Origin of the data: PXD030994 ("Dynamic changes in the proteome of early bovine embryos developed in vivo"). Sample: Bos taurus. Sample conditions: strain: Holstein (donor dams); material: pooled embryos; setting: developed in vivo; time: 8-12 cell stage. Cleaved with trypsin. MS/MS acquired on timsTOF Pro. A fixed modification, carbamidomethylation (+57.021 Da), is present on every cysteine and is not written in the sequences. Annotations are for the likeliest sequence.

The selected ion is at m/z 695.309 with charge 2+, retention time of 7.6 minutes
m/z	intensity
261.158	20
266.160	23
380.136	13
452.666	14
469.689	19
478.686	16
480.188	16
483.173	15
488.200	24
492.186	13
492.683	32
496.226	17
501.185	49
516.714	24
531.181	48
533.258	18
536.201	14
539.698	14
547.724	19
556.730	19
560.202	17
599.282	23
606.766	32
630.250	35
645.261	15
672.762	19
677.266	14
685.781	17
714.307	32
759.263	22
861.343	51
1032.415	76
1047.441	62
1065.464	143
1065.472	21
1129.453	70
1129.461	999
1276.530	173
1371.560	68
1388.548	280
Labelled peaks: 599.282 -> y5 | 714.307 -> y6 | 861.343 -> y7 | 488.200 -> y8^2 | 1032.415 -> y9 | 516.714 -> y9^2 | 1129.461 -> y10 | 1276.530 -> y11 | 261.158 -> b2 | 266.160 -> y2-H2O | 1065.464 -> y10-CH4SO | 556.730 -> y10-NH3^2 | 630.250 -> y11-NH3^2 | 531.181 -> internal PGNM[+15.9949]D
Best hit: IFPGNM[+15.9949]DNNSHK
Confidence in the match: 99%
Source protein: Lactadherin (MFGE8, Q95114); Location: 383-394; Species: Bos taurus; Observed mass: 1388.603 Da; Order taken from the database: N8-K12